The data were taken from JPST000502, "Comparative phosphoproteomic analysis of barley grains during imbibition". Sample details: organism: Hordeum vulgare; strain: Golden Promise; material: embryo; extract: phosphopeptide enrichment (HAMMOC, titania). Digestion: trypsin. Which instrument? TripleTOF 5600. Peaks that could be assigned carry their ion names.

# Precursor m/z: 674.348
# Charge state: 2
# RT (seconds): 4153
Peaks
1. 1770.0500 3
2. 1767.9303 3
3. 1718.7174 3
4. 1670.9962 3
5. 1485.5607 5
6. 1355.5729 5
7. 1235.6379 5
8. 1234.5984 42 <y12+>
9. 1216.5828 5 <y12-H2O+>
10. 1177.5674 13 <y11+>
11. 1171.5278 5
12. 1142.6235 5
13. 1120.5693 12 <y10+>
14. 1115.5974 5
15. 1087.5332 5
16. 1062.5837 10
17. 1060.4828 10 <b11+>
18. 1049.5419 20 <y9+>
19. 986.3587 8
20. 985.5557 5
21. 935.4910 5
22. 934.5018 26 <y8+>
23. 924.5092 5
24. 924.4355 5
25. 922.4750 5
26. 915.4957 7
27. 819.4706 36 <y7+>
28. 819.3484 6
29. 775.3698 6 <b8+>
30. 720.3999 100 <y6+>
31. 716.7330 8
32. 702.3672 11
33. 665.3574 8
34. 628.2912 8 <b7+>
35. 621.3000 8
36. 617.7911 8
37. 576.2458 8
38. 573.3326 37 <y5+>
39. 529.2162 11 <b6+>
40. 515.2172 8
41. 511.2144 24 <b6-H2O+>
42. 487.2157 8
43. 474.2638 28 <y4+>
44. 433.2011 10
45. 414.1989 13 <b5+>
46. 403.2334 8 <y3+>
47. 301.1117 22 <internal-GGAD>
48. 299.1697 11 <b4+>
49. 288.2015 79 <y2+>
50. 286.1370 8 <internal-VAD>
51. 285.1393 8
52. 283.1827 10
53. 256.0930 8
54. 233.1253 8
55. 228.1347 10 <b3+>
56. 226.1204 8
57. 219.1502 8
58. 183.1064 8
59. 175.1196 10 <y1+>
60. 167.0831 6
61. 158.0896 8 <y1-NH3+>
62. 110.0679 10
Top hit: IGGADDVFVADIR
Posterior probability: 99%
PTMs: none
Elemental formula: C59H94N16O20
Calculated monoisotopic mass: 1346.6830 Da
Share of listed intensity explained: 69%
Bonds covered: 12 of 12
Residues whose order the peaks leave open: none